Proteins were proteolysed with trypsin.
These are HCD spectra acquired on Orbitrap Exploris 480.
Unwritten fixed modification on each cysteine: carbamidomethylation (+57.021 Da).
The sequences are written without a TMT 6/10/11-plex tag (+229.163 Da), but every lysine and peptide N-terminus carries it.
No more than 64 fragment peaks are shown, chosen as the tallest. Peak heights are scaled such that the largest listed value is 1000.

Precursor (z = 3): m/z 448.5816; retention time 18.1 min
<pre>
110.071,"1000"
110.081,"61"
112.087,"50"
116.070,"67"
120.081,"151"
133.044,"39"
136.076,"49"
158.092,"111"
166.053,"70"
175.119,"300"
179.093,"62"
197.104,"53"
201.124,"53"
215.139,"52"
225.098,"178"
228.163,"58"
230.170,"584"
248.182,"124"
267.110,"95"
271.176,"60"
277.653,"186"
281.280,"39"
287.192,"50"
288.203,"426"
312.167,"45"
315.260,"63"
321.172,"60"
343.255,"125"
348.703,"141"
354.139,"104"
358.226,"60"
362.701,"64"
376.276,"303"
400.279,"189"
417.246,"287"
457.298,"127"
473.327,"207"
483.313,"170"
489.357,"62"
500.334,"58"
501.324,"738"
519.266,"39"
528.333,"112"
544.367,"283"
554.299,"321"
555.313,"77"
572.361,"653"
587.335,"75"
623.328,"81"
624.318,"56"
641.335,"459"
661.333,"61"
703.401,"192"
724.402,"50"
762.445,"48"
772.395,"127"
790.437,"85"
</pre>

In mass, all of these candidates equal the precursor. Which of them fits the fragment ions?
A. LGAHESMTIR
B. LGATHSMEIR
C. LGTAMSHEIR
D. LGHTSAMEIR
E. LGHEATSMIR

Choice C (LGTAMSHEIR).

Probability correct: 99%
Peak identities: immonium H 110.071; immonium R-17 112.087; y1-17 158.092; y1 175.119; SH-28 internal 197.104; SH internal 225.098; whole tag 230.170; HE internal 267.110; y2-17 271.176; y4(2+) 277.653; y2 288.203; y5-18(2+) 312.167; a1 315.260; y5(2+) 321.172; b1 343.255; SHE internal 354.139; b2 400.279; y3 417.246; a3 473.327; b3-18 483.313; b3 501.324; a4 544.367; y4 554.299; b4 572.361; y5-18 623.328; y5 641.335; b5 703.401; b6 790.437